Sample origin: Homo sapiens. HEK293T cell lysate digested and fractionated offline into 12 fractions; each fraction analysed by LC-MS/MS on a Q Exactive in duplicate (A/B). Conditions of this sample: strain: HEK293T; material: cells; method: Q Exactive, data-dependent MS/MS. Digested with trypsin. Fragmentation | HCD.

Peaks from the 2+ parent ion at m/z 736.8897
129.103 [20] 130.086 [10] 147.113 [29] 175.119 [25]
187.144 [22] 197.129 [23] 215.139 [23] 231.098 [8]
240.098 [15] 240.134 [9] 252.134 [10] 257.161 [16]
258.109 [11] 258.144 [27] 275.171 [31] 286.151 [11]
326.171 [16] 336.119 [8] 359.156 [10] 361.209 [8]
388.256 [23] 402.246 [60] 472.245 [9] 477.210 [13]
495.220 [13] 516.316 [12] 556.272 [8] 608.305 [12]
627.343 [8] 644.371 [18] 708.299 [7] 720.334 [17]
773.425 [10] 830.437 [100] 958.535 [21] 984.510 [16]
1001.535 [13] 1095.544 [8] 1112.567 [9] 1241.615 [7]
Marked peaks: y1 +K at 147.113 | y2 +Q at 275.171 | y3 +I at 388.256 | y4 +Q at 516.316 | y5 +Q at 644.371 | y6 +E at 773.425 | y7 +G at 830.437 | y8 +K[Carbamyl] at 1001.535 | b2 +LT at 215.139 | b4 +EQ at 472.245 | y1-H2O at 129.103 | y1-NH3 at 130.086 | y2-H2O at 257.161 | y2-NH3 at 258.144 | y5-NH3 at 627.343 | y8-NH3 at 984.510 | y9-NH3 at 1112.567 | y10-NH3 at 1241.615 | b2-H2O at 197.129 | b3-H2O at 326.171 | a2 at 187.144 | internal-TE at 231.098 | internal-EQ-H2O at 240.098 | internal-EQ at 258.109 | internal-TEQ at 359.156
Possible identities:
1. LTEQK[Carbamyl]GEQQIQK | confident
Modified residues: carbamylation on K5; Chemical formula: C61H105N19O23; Precursor error: +1.2 ppm; Bond coverage: 9 of 11